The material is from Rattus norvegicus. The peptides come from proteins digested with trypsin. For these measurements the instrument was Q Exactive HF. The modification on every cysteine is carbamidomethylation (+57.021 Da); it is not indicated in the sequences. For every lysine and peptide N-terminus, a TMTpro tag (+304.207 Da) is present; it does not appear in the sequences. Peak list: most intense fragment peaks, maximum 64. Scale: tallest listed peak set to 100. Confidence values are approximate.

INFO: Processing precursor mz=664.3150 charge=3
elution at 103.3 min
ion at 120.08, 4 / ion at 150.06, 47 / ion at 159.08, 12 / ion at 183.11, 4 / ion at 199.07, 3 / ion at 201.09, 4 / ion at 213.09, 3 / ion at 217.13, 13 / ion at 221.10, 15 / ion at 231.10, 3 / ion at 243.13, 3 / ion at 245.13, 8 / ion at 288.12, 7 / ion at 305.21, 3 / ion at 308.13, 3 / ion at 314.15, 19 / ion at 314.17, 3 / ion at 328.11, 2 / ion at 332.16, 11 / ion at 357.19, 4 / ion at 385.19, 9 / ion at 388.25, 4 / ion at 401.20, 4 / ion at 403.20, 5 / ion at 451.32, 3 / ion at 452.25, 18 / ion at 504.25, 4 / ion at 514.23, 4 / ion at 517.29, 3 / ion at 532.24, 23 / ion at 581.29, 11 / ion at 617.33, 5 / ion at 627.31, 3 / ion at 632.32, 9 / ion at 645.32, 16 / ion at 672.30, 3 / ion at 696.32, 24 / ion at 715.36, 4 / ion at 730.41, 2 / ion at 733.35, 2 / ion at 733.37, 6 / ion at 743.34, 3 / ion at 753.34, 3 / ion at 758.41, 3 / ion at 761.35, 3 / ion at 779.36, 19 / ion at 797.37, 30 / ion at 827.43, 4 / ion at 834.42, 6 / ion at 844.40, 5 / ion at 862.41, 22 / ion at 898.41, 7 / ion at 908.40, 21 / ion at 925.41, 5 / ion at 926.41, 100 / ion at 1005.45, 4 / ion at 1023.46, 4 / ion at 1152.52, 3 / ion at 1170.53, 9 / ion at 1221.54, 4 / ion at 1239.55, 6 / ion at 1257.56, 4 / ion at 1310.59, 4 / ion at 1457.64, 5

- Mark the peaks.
  * 120.08 = immonium F
* 150.06 = y(1)
* 159.08 = int. SA
* 201.09 = int. AE
* 213.09 = int. TE-H2O
* 217.13 = int. PF-CO
* 221.10 = y(2)
* 231.10 = int. TE
* 243.13 = int. EL
* 245.13 = int. PF
* 288.12 = int. SAE
* 305.21 = tag ion
* 308.13 = y(3)
* 314.15 = int. PFS-H2O
* 314.17 = int. AEL
* 332.16 = int. PFS
* 401.20 = int. SAEL
* 403.20 = y(4)-H2O
* 452.25 = b(1)
* 517.29 = b(2)-CH4SO
* 532.24 = int. PFSAE
* 581.29 = b(2)
* 632.32 = b(3)-CH4SO
* 645.32 = y(6)-H2O
* 696.32 = b(3)
* 733.37 = b(4)-CH4SO
* 779.36 = b(4)-H2O
* 797.37 = b(4)
* 862.41 = b(5)-CH4SO
* 898.41 = a(5)
* 908.40 = b(5)-H2O
* 926.41 = b(5)
* 1005.45 = b(6)-H2O
* 1023.46 = b(6)
* 1152.52 = b(7)-H2O
* 1170.53 = b(7)
* 1239.55 = b(8)-H2O
* 1257.56 = b(8)
* 1310.59 = b(9)-H2O
* 1457.64 = b(10)

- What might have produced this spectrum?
  M[Oxidation]EDTEPFSAELLSAM (confident, 99%)

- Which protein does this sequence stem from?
  Guanine nucleotide-binding protein G(o) subunit alpha (Gnao1, P59215), residues 114 to 128.

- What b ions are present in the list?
  b1, b2, b3, b4, b5, b6, b7, b8 and b10.